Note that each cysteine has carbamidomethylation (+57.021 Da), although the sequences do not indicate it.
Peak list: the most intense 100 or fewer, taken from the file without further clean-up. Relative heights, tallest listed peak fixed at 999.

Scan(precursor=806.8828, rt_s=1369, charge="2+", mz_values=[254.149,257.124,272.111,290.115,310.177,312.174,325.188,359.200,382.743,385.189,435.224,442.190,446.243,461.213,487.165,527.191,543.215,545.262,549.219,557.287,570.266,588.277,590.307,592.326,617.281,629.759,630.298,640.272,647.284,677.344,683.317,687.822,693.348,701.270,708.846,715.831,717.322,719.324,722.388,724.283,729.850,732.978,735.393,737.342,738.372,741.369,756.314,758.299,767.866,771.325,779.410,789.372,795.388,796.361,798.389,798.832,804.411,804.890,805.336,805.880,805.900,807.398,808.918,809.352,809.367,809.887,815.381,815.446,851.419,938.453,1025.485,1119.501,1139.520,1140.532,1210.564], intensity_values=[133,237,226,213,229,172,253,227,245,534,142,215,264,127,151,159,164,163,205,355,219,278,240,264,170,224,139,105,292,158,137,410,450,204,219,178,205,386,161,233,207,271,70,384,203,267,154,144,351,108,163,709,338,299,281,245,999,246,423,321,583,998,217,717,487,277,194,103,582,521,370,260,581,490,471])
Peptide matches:
1) AMSIANSSSATSTTQR, 0.90
Mods: none
Elemental formula: C62H109N21O27S
Intensity explained: 23%
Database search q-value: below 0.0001
Observed mass: 1611.751 Da
Peak identities: 272.111 -> b3-18, 290.115 -> b3, 385.189 -> b4-18, 461.213 -> y9-17(2+), 570.266 -> y11(2+), 588.277 -> b6, 693.348 -> y6, 851.419 -> y8, 938.453 -> y9, 1025.485 -> y10, 1139.520 -> y11, 1140.532 -> y11 13C, 1210.564 -> y12

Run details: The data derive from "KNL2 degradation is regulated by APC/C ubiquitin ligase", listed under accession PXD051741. The sample material stems from Arabidopsis thaliana. Sample conditions: extract: IgG bead affinity purification, in-gel tryptic digest. The protease here was trypsin. For these measurements the instrument was maXis.